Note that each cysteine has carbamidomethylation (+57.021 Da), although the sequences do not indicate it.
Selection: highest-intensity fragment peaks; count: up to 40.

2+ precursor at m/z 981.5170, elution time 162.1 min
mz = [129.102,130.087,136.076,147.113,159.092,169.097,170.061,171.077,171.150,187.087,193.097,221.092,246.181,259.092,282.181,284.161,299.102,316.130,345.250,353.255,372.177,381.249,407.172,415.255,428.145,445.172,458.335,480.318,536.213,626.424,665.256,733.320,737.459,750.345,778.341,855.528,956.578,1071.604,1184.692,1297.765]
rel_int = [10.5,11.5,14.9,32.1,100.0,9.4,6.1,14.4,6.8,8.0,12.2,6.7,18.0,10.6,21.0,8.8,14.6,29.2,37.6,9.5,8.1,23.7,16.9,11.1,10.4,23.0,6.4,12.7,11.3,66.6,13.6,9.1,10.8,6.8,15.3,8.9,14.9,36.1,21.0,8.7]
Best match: GYWEELLDTTQPAIVVK - 99%
Modifications: none | Molecular formula: C91H140N20O28 | Monoisotopic mass: 1961.0146 Da | Explained intensity: 86% | Backbone bonds with an ion: 13 of 16 | Observed mass: 1961.019 Da | Specificity: one end was not made by the enzyme | Residues the ladder does not order: G1-Y2, T10-Q11, P12-A13
Peak labels: y1+ = 147.11; y2+ = 246.18; y3+ = 345.25; y4+ = 458.34; y6+ = 626.42; y8+ = 855.53; y9+ = 956.58; y10+ = 1071.60; y11+ = 1184.69; y12+ = 1297.77; b2+ = 221.09; b3+ = 407.17; b4+ = 536.21; b5+ = 665.26; b6+ = 778.34; y1-H2O+ = 129.10; y1-NH3+ = 130.09; y7-NH3+ = 737.46; a2+ = 193.10; a6+ = 750.35; int(PA) = 169.10; int(EE) = 259.09; int(PAI) = 282.18; int(WE) = 316.13; int(EEL) = 372.18; int(PAIV) = 381.25; int(WEE) = 445.17; int(PAIVV) = 480.32; imm Y = 136.08; imm W = 159.09

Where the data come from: The sample was obtained from Homo sapiens. Conditions of this sample: material: brain microvessels; extract: tryptic peptides (FASP). The protease here was trypsin. Precursors were fragmented using HCD; instrument: Q Exactive HF.